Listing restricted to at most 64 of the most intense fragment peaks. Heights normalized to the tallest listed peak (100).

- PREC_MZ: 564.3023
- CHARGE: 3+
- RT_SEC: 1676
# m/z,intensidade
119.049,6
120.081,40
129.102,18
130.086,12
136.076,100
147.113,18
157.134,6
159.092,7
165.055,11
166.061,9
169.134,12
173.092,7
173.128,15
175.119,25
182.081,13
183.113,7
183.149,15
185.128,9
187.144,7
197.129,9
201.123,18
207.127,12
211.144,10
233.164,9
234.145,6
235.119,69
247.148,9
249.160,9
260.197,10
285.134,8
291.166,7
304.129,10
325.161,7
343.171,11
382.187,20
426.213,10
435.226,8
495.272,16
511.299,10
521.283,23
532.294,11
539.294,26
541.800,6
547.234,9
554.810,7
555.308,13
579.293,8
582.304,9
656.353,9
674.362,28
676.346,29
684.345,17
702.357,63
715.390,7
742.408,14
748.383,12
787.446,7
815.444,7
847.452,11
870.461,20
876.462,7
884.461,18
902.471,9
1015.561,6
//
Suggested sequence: EGRPVYISLPHFLY (0.99)
PTMs: none; Chemical formula: C82H119N19O20; Error: -1.7 ppm; Cleavages seen: 8 of 13; Protein: Platelet glycoprotein 4 (CD36, P16671); Location: 335-348; Organism: Homo sapiens; Neutral mass: 1689.885 Da; Cleavage: one end was not made by the enzyme; Order not shown by the fragments: E1-R3, P4-V5, H11-L13
Assignments:
m/z 120.081: Imm-F
m/z 136.076: Imm-Y
m/z 169.134: int. PV-CO
m/z 173.128: int. IS-CO
m/z 182.081: y1
m/z 183.113: int. IS-H2O
m/z 183.149: int. LP-CO
m/z 197.129: int. PV
m/z 201.123: int. IS
m/z 211.144: int. LP
m/z 235.119: int. PH
m/z 285.134: int. HF
m/z 325.161: b3-H2O
m/z 343.171: b3
m/z 382.187: int. PHF
m/z 495.272: y8(2+)
m/z 511.299: a5
m/z 521.283: b5-H2O
m/z 539.294: b5
m/z 579.293: y4
m/z 674.362: a6
m/z 676.346: y5
m/z 684.345: b6-H2O
m/z 702.357: b6
m/z 787.446: a7
m/z 815.444: b7
m/z 876.462: y7
m/z 884.461: b8-H2O
m/z 902.471: b8
m/z 1015.561: b9

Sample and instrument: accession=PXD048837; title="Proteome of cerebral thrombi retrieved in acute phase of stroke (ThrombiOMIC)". Organism of origin: Homo sapiens. Sample details: material: cerebral thrombus; clinical group: acute ischemic stroke with large vessel occlusion; treatment: mechanical thrombectomy; extract: gel portion 130-40 kDa, in-gel tryptic digest. Digestion protease: trypsin. Peptides were fragmented with HCD and the spectra were recorded on Q Exactive.